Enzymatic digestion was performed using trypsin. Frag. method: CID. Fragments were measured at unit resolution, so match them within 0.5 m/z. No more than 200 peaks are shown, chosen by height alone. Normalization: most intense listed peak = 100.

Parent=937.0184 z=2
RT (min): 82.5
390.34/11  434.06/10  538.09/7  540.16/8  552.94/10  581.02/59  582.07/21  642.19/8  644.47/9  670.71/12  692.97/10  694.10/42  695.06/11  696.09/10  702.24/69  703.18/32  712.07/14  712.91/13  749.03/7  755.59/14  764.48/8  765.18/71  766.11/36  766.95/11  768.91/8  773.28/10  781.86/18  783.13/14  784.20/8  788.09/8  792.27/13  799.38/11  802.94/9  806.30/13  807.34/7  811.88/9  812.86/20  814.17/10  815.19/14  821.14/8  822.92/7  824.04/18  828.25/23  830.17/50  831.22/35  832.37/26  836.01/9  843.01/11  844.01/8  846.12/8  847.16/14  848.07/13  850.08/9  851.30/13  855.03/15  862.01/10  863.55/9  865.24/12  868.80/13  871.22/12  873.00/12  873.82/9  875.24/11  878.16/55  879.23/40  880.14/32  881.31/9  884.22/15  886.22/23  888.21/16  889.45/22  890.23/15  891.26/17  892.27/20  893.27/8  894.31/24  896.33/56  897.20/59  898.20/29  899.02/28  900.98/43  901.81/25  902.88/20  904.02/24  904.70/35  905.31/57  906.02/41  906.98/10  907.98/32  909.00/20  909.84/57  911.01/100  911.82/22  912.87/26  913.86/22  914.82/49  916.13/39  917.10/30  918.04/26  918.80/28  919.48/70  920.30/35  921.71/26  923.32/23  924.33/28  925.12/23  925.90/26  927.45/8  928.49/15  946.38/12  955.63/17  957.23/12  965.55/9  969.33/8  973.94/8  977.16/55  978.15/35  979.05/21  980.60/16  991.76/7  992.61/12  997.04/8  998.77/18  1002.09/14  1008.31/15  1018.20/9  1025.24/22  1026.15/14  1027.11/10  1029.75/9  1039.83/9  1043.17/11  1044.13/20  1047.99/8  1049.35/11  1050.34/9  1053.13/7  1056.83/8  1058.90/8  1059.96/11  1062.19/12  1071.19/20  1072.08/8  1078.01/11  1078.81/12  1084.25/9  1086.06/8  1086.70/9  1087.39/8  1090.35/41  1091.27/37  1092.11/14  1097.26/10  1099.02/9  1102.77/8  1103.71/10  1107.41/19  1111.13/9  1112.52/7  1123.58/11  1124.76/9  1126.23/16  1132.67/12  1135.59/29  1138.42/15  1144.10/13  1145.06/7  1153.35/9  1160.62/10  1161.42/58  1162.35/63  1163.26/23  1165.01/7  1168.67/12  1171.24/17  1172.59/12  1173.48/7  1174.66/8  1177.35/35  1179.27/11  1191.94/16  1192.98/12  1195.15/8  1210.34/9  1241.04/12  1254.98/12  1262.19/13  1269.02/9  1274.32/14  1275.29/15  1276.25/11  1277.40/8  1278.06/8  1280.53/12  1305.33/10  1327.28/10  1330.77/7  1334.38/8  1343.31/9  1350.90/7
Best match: EPPQFIALFQPM[Oxidation]VVLK (90%)
Calculated monoisotopic mass: 1872.0219 Da
Mass error: +0.2 ppm
Share of listed intensity explained: 19%
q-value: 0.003
Precursor neutral mass: 1872.022 Da
Residues the ladder does not order: E1-I6, P11-K16
Peak labels: y6 at 702.24, y7 at 830.17, y8 at 977.16, y9 at 1090.35, y10 at 1161.42, b6 at 712.07, b7 at 783.13, b8 at 896.33, b10 at 1171.24, b4-H2O at 434.06, b6-H2O at 694.10, b7-H2O at 765.18, b5-H2O or y10(2+) at 581.02, y6+i at 703.18, b7-H2O+i at 766.11, b7+i at 784.20, y7+i at 831.22, y8+i at 978.15